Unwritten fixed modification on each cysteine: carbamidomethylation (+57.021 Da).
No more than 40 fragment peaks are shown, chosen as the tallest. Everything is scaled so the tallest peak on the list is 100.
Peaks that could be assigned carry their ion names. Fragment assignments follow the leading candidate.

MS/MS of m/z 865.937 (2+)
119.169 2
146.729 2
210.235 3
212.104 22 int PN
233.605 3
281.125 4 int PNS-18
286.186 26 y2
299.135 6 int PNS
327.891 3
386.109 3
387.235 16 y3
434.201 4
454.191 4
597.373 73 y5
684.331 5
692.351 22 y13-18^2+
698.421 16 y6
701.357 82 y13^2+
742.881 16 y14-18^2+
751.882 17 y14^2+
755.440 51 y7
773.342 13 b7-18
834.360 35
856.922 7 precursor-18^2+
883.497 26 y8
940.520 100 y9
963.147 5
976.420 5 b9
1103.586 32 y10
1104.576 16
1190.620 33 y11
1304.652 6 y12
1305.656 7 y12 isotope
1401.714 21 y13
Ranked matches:
- LDTPNSYGQGTPLTPR[Methyl] (0.99)
Elemental formula: C75H119N21O26
Matched intensity: 88%
Cleavages seen: 12 of 15
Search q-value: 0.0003
From protein: Histone-lysine N-methyltransferase SETD1B (SETD1B, Q9UPS6)
Residues: 263-278
Taxon: Homo sapiens
Order taken from the database: L1-D2, P12-L13, P15-R16

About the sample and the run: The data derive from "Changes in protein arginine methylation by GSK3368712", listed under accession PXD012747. Sample species: Homo sapiens. Digestion protease: trypsin. Fragmented by HCD.